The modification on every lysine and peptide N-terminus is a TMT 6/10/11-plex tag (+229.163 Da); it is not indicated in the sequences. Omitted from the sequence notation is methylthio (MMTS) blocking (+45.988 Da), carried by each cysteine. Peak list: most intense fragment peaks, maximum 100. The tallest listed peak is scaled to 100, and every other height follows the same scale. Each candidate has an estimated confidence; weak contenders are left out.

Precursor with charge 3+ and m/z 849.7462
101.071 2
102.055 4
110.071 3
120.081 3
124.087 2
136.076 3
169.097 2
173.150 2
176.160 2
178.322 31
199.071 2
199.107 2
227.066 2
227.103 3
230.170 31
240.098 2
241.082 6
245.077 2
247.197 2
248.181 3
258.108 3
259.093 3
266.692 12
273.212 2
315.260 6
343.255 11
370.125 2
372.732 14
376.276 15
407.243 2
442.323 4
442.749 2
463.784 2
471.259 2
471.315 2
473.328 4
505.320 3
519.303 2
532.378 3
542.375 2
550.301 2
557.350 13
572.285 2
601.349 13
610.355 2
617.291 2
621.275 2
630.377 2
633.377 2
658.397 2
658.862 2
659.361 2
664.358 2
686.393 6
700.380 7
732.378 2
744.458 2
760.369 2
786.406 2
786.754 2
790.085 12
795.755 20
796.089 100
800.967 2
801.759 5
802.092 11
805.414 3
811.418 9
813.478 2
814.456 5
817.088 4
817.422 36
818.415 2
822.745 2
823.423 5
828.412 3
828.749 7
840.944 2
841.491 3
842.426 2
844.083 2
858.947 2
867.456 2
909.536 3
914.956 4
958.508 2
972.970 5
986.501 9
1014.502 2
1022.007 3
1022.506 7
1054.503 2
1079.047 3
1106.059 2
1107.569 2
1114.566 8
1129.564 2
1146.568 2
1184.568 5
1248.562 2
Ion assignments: 230.17 (cleaved tag); 376.28 (y1); 372.73 (y4^2); 601.35 (y8-98^2); 557.35 (b3); 266.69 (y2^2); 343.26 (b1); 986.50 (b7); 828.75 (precursor-64^3 M+1); 315.26 (a1); 686.39 (b4); 1184.57 (b9-64); 814.46 (b5); 817.09 (precursor-98^3); 442.32 (b2); 102.06 (imm. E); 120.08 (imm. F); 532.38 (y2); 828.41 (precursor-64^3); 1248.56 (b9); 744.46 (y4); 732.38 (y10-98^2); 813.48 (y5-98); 659.36 (y9-98^2 M+1); 958.51 (a7); 407.24 (y5-98^2); 658.40 (a4); 463.78 (y6-98^2); 658.86 (y9-98^2); 101.07 (imm. Q); 630.38 (y3-17)
Candidates:
#1 IVDEQGDM(ox)DFQIS(ph)PDRK, 99%
PTMs: oxidation on M8 and phosphorylation on S13; Molecular formula: C100[13C]8H174N25[15N]2O39PS; Calculated mass: 2546.2130 Da; Explained intensity: 33%; Cleavages seen: 10 of 16; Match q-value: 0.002; Organism: Mus musculus; Measured neutral mass: 2546.217 Da

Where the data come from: Sample species: Mus musculus. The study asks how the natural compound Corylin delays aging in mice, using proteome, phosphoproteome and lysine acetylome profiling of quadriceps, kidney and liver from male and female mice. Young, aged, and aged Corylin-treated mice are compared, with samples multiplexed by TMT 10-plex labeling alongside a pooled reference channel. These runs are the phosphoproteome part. Recorded for this sample: strain: C57BL/6J; material: quadriceps muscle; extract: TiO2 phosphopeptide enrichment (acetyl-lysine flow-through); sex: male; mixed groups: young, aged, aged + Corylin, pooled reference. The peptides come from proteins digested with trypsin. Spectrometer: Orbitrap Fusion Lumos.